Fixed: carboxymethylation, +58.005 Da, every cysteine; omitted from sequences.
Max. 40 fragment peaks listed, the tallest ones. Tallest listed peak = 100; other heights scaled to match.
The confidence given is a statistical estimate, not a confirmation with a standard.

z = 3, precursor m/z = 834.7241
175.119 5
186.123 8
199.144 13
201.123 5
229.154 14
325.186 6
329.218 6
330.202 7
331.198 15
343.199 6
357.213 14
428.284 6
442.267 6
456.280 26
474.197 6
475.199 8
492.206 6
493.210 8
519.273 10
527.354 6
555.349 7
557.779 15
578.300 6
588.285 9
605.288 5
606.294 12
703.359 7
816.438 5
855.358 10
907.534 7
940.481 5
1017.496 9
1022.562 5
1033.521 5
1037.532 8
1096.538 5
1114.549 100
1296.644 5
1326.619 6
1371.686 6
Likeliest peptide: YTDVDTGLGTDLSMTTQSGDLPSK
Estimated confidence: weak
Neutral mass: 2501.150 Da
Annotation:
* 331.198 = y3
* 703.359 = y7
* 1033.521 = y10
Likely interfering peptide: VVVSGLPPSGSWQDLK (2+, m/z 834.95): b2 199.144, b5 442.267, b6 555.349, y9 1017.496, y10 1114.549, y13 1371.686

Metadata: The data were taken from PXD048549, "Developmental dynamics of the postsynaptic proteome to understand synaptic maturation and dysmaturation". Organisms in this study: Callithrix jacchus and Mus musculus. Proteins were cut into peptides with trypsin. Instrument: Q Exactive HF-X, HCD.